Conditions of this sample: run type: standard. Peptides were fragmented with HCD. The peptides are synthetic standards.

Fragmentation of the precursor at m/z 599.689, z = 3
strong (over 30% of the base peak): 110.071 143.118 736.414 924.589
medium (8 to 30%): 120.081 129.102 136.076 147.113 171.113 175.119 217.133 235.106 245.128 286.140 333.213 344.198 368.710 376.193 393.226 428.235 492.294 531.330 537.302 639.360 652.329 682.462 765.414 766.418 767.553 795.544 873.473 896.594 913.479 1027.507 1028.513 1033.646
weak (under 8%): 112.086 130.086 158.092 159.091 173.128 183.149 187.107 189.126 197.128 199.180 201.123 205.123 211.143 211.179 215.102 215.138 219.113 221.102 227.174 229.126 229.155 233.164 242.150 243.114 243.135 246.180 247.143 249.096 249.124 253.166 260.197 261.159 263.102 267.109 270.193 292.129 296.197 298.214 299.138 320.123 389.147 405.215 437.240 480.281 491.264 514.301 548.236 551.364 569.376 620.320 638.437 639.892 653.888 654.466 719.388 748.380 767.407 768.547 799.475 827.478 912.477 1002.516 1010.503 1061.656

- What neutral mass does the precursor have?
  The expression (m/z − 1.00728) × 3 evaluates to 1796.045 Da.

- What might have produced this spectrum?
  LRVVTLLEHPFVFAR 99%

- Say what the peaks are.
  m/z 175.119: y1 +R
m/z 393.226: y3 +FA
m/z 492.294: y4 +V
m/z 639.360: y5 +F
m/z 736.414: y6 +P
m/z 368.710: y6++
m/z 873.473: y7 +H
m/z 437.240: y7++
m/z 1002.516: y8 +E
m/z 270.193: b2 +LR
m/z 569.376: b5 +VVT
m/z 682.462: b6 +L
m/z 795.544: b7 +L
m/z 924.589: b8 +E
m/z 1061.656: b9 +H
m/z 531.330: b9++
m/z 158.092: y1-NH3
m/z 719.388: y6-NH3
m/z 253.166: b2-NH3
m/z 551.364: b5-H2O
m/z 654.466: a6
m/z 767.553: a7
m/z 896.594: a8
m/z 1033.646: a9
m/z 173.128: internal VT-CO
m/z 197.128: internal TL-H2O
m/z 199.180: internal LL-CO
m/z 201.123: internal VT
m/z 215.138: internal TL
m/z 217.133: internal PF-CO
m/z 219.113: internal FA
m/z 227.174: internal LL
m/z 243.135: internal LE
m/z 245.128: internal PF
m/z 247.143: internal FV
m/z 249.096: internal EH-H2O
m/z 267.109: internal EH
m/z 344.198: internal PFV
m/z 491.264: internal PFVF
m/z 110.071: Imm-H
m/z 112.086: Imm-R-NH3
m/z 120.081: Imm-F

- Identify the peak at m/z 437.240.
  m/z 437.240 corresponds to y7++, i.e. the last 7 residues (HPFVFAR), charge 2+.

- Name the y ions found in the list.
  y1, y3, y4, y5, y6, y7 and y8.